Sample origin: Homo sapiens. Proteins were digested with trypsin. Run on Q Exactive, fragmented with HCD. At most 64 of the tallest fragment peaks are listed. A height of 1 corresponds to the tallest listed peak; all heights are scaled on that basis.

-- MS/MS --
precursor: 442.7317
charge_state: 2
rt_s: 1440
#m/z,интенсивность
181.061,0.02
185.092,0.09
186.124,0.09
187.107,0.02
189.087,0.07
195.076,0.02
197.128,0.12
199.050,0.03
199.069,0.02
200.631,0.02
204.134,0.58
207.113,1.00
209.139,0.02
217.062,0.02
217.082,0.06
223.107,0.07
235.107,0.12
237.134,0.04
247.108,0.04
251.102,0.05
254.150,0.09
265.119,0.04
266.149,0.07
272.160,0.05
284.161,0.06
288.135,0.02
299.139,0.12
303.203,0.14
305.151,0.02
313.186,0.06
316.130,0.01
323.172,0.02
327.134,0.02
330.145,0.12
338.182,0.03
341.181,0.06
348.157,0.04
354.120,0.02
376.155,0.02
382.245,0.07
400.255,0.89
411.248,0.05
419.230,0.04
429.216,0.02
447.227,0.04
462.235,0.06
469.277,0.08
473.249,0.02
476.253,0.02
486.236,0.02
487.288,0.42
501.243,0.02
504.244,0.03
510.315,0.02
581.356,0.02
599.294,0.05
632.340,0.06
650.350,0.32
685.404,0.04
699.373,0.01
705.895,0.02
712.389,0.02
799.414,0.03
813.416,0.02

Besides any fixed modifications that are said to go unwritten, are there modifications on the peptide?
No modification to report.

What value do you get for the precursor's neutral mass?
The expression (m/z − 1.00728) × 2 evaluates to 883.449 Da.

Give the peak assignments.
{"y2": 204.13, "y3": 303.20, "y4": 400.26, "y4^2": 200.63, "y5": 487.29, "y6": 650.35, "y7": 813.42, "b2": 235.11, "y2-H2O": 186.12, "y2-NH3": 187.11, "y4-H2O": 382.25, "y5-H2O": 469.28, "y6-H2O": 632.34, "a2": 207.11, "int. SP": 185.09, "int. PV": 197.13, "int. YS-CO": 223.11, "int. YS": 251.10, "int. PVG": 254.15, "int. SPV-H2O": 266.15, "int. SPV": 284.16, "int. YY-CO": 299.14, "int. YY": 327.13, "int. YSP-H2O": 330.15, "int. SPVG": 341.18, "int. YSP": 348.16, "int. YSPV": 447.23}

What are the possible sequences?
AYYSPVGK
Confidence: firm

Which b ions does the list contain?
b2.

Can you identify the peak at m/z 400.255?
The peak at m/z 400.255 is assigned to y4, which represents the last 4 residues (PVGK), charge 1+.

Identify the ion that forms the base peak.
The peak at m/z 207.113 is assigned to a2, which represents the first 2 residues (AY), charge 1+, minus CO.

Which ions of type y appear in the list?
y2, y3, y4, y5, y6 and y7.